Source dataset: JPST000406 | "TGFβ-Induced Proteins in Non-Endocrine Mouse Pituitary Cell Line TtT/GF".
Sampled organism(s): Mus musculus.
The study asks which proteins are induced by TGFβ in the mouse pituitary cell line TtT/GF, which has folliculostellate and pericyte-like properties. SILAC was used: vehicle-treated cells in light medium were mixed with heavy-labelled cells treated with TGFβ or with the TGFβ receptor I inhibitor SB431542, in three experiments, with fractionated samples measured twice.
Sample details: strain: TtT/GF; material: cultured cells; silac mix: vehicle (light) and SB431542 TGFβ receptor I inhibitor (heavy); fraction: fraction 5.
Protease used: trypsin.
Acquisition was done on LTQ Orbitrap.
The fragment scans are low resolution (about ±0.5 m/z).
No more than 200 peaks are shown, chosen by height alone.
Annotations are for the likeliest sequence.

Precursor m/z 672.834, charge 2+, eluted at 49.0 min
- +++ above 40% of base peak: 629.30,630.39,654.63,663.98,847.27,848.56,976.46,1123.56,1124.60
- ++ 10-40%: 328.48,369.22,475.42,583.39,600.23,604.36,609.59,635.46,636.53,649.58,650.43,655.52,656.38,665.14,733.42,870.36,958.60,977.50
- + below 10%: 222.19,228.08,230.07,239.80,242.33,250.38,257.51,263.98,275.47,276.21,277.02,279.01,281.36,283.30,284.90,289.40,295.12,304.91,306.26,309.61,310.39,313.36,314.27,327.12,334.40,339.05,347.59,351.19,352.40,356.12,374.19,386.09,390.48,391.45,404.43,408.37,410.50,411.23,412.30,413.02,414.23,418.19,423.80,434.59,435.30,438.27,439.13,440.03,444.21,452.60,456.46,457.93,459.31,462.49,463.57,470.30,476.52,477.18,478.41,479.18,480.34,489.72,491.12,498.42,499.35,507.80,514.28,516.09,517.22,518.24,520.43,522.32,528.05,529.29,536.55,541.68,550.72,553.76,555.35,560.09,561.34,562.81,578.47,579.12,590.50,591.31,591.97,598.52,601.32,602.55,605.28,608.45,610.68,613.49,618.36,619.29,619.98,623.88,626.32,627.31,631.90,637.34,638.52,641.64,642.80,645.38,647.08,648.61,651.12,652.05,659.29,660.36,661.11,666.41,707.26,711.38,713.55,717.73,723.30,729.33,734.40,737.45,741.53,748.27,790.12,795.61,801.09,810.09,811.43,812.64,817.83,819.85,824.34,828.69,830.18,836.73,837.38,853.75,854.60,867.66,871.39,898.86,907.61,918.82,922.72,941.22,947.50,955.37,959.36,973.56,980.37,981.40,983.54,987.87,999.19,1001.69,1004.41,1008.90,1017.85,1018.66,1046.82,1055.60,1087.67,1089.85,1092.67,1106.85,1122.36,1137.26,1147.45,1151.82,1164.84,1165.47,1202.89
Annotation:
y3: 475.42
y4: 604.36
y5: 733.42
y6: 847.27
y7: 976.46
y8: 1123.56
y9(2+): 629.30
b2: 222.19
b3: 369.22
b7: 870.36
b4-H2O: 480.34
a4: 470.30
precursor-H2O(2+): 663.98
y3 isotope: 476.52
y4 isotope: 605.28
y5 isotope: 734.40
b7 isotope: 871.39
y7 isotope: 977.50
Call: SK[+6.0201]FENEEFFR[+6.0201]
Match probability: 99%
Formula: C49[13C]12H85N15O19
Theoretical neutral mass: 1343.6549 Da
Bond coverage: 7 of 9
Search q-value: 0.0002